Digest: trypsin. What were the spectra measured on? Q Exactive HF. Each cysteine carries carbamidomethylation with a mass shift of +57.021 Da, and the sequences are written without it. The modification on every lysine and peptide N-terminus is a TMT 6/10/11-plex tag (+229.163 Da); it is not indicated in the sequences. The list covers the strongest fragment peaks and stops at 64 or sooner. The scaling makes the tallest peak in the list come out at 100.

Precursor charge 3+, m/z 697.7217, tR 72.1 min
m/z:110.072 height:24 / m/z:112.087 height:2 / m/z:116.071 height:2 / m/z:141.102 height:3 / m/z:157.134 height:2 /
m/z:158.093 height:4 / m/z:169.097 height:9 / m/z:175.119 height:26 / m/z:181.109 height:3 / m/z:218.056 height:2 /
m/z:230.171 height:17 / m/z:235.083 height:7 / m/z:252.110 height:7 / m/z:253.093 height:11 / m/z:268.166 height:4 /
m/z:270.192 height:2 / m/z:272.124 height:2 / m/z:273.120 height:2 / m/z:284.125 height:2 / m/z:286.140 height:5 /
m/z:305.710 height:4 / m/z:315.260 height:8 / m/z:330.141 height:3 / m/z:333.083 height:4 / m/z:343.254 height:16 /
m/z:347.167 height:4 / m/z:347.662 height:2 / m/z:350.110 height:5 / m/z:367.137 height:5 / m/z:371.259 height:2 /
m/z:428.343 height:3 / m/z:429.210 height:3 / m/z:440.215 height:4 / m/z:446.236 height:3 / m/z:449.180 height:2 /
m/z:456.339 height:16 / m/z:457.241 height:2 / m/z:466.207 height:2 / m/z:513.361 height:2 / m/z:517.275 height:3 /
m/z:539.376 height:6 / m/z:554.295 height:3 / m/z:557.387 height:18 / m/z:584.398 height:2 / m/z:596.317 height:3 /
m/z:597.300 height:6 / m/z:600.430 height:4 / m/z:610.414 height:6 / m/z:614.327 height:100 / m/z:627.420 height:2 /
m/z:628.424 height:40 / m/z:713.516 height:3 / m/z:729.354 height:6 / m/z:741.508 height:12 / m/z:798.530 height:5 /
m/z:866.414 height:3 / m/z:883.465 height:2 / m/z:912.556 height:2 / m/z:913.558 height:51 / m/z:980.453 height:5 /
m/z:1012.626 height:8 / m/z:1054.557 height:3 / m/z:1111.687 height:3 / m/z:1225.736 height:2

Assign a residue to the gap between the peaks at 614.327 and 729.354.
Gap of 115.027 observed, consistent with residue mass 115.027 for aspartate (D).

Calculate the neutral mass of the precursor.
2090.143 Da [(m/z − 1.00728) × 3].

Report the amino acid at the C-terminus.
R, arginine.

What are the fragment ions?
  110.07 immonium H
  112.09 immonium R-NH3
  141.10 int PA-CO
  158.09 y1-NH3+
  169.10 int PA
  175.12 y1+
  230.17 intact tag
  252.11 int NH
  253.09 int HD
  268.17 int PAV
  272.12 int GDV
  273.12 y2-NH3+
  284.13 int DPA
  286.14 int IGD
  315.26 a1+
  330.14 y3-NH3+
  343.25 b1+
  347.17 y3+
  367.14 int NHD
  428.34 a2+
  429.21 y4-NH3+
  440.22 int PAVGD
  446.24 y4+
  456.34 b2+
  466.21 int VNHD
  517.28 y5+
  539.38 b3-H2O+
  557.39 b3+
  596.32 y6-H2O+
  597.30 y6-NH3+
  600.43 a4+
  610.41 b4-H2O+
  614.33 y6+
  628.42 b4+
  713.52 a5+
  729.35 y7+
  741.51 b5+
  798.53 b6+
  866.41 y8+
  913.56 b7+
  980.45 y9+
  1012.63 b8+
  1111.69 b9+
  1225.74 b10+

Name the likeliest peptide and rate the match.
{"LITAIGDVVNHDPAVGDR": "99%"}